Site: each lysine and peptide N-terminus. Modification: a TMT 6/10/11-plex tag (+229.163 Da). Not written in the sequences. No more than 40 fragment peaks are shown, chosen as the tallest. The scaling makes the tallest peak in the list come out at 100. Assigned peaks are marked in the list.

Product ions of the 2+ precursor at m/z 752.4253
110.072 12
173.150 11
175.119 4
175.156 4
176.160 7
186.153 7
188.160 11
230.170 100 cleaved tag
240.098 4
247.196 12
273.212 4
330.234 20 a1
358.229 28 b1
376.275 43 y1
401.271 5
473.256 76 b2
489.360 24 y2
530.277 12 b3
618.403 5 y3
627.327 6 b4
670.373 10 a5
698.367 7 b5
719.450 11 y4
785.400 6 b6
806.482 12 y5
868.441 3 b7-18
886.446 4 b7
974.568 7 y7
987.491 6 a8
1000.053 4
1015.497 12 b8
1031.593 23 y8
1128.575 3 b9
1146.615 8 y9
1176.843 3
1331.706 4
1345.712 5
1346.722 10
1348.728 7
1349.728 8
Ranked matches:
1) QN(deam)GPASTEIK [99%]
Mods: deamidation on N2; Elemental formula: C59[13C]8H112N14[15N]2O22; Monoisotopic mass: 1502.8346 Da; Mass error: +0.9 ppm; Explained intensity: 78%; Cleavages seen: 9 of 9; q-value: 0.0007

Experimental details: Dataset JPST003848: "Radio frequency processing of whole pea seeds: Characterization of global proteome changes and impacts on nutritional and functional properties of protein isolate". Sample from Lathyrus oleraceus subsp. oleraceus. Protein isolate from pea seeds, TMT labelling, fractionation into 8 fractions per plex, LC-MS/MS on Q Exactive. Sample conditions: material: seed protein isolate. The proteins were cleaved with trypsin. Instrument used: Q Exactive. Fragmentation used: HCD.